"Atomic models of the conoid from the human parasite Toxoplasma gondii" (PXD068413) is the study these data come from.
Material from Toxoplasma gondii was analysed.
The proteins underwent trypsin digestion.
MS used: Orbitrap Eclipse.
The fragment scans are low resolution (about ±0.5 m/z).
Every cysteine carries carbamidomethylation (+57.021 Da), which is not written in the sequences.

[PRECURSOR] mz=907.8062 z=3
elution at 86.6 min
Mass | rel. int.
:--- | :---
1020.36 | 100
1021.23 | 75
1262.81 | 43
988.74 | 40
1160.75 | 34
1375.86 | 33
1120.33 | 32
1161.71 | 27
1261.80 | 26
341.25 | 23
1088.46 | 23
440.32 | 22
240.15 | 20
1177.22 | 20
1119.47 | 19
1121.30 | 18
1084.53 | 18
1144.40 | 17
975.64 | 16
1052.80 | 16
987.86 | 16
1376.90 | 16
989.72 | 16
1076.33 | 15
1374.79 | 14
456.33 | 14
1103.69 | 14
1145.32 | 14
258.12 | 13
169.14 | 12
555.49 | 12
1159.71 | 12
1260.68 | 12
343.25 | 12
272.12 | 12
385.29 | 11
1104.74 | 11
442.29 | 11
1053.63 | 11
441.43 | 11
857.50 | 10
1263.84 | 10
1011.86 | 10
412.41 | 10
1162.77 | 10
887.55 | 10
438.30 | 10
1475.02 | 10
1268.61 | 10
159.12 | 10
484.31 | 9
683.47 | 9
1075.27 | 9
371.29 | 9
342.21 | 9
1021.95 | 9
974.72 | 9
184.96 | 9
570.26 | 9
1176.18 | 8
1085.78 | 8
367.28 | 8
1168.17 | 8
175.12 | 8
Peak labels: 385.29 (y6++), 570.26 (y10++), 1020.36 (y18++), 1084.53 (y19++ +Q), 1119.47 (y20++ +A), 1176.18 (y21++ +L), 258.12 (b3+ +VSA), 371.29 (b4+ +L), 484.31 (b5+ +L), 555.49 (b6+ +A), 683.47 (b7+ +Q), 169.14 (b2-H2O+), 240.15 (b3-H2O+), 343.25 (a4+), 456.33 (a5+), 1268.61 (y11-H2O+ or y23++), 159.12 (immonium W)
Proposed peptide: VSALLAQPPRPFSAFSPVSTWM(+15.99)STK (90%)
Formula: C125H193N31O35S
Calculated mass: 2720.3996 Da
Intensity explained: 27%
Taxon: Toxoplasma gondii